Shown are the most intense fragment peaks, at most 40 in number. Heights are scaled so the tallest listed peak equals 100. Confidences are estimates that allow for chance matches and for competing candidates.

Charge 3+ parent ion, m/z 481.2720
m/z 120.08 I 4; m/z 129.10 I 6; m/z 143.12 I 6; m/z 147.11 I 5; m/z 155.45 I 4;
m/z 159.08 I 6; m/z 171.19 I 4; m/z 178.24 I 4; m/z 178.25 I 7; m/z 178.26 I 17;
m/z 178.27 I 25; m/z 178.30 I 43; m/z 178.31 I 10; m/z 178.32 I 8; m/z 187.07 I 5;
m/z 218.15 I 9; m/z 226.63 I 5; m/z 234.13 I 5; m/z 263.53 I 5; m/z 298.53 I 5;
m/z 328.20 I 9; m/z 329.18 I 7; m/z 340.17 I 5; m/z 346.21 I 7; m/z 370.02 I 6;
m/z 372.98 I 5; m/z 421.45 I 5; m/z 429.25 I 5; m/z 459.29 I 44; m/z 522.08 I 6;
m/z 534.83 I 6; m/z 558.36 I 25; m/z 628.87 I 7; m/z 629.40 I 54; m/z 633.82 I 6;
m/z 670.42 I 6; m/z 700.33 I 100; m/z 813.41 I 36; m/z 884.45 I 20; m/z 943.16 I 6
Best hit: DALRDEIAVLQAK
Chance of being right: 99%
Modifications: none | Monoisotopic mass: 1440.7936 Da | Error: +0.4 ppm | Bond coverage: 8 of 12 | Source protein: Uncharacterized protein (A0A913WWE5) | Location: 209-221 | Order taken from the database: D1-A2, L3-E6
Matched peaks:
y1 147.11
y2 218.15
y3 346.21
y4 459.29
y5 558.36
y6 629.40
b2 187.07
b6 700.33
b7 813.41
b8 884.45
y1-18 129.10
y3-18 328.20
y3-17 329.18
a2 159.08

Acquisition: Taxon: Exaiptasia diaphana. The sample: material: whole anemones; extract: TiO2 phosphopeptide enrichment after high pH fractionation. The peptides result from digestion with trypsin. Note that fragments of known charge are reported as if singly charged.